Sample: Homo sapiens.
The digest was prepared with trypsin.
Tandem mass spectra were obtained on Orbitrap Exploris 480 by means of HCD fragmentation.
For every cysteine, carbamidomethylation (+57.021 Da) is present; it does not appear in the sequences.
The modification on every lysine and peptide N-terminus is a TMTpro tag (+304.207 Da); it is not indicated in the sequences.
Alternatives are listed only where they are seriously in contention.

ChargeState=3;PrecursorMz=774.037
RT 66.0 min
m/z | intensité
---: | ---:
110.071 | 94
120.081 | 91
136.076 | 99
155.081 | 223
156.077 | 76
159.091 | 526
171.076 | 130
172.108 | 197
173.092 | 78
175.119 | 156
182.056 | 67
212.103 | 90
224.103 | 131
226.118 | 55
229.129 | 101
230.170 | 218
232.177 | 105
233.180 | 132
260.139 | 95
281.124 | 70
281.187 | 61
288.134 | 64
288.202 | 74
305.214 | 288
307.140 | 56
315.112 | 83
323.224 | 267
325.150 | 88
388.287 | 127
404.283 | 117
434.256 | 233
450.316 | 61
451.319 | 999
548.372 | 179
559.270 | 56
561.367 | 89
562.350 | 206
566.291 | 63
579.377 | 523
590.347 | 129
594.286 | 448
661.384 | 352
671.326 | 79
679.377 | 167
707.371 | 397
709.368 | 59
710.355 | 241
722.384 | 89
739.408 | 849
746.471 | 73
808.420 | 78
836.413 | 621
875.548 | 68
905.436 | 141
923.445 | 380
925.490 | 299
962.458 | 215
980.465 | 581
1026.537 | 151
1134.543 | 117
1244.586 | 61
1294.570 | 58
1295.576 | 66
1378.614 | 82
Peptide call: ECIESGPGCTWCQK (99%)
Modifications: only the fixed ones
Elemental formula: C85[13C]14H156N22[15N]4O31S3
Calculated mass: 2319.0943 Da
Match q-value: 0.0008
Protein match: Integrin beta-2 (ITGB2, P05107)
Protein positions: 35-48
Assigned peaks: 155.081 is int(GP), 159.091 is imm(W), 212.103 is int(GPG), 260.139 is int(TW-28), 288.134 is int(TW), 305.214 is intact tag, 315.112 is int(PGC), 434.256 is b1, 451.319 is y1, 561.367 is y2-18, 562.350 is y2-17, 566.291 is a2, 579.377 is y2, 594.286 is b2, 679.377 is a3, 707.371 is b3, 722.384 is y3-17, 739.408 is y3, 808.420 is a4, 836.413 is b4, 905.436 is b5-18, 923.445 is b5, 925.490 is y4, 962.458 is b6-18, 980.465 is b6, 1026.537 is y5, 1134.543 is b8, 1294.570 is b9, 1295.576 is b9 M+1